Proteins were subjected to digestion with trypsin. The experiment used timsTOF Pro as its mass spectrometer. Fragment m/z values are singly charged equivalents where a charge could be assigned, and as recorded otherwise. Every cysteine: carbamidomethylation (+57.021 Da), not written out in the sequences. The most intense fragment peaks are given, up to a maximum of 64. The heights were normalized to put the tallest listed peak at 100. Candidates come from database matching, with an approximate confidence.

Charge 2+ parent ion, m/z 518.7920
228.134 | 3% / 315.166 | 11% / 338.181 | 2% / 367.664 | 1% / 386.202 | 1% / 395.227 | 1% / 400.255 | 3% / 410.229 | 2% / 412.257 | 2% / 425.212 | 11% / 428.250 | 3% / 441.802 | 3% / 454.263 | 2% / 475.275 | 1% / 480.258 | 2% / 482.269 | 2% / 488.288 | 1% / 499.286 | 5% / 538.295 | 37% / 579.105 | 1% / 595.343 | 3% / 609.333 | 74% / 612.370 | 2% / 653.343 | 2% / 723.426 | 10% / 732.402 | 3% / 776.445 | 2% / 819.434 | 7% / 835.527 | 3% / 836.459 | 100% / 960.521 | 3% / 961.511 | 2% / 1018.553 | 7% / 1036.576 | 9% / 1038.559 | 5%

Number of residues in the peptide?
A total of 9 residues.

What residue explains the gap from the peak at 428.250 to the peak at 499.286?
Peak-to-peak difference 71.036; matches alanine (A), residue mass 71.037.

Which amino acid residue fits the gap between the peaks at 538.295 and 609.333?
Here the gap is 71.038, a match for alanine (A) with its residue mass of 71.037.

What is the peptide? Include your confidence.
SINLALSYR (99%)

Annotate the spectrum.
int. IN 228.134; b3 315.166; y2 338.181; a4 400.255; int. INLA 412.257; y3 425.212; b4 428.250; y8++ 475.275; b5 499.286; y4 538.295; b6-NH3 595.343; y5 609.333; b6 612.370; y7-NH3 819.434; y7 836.459; precursor 1036.576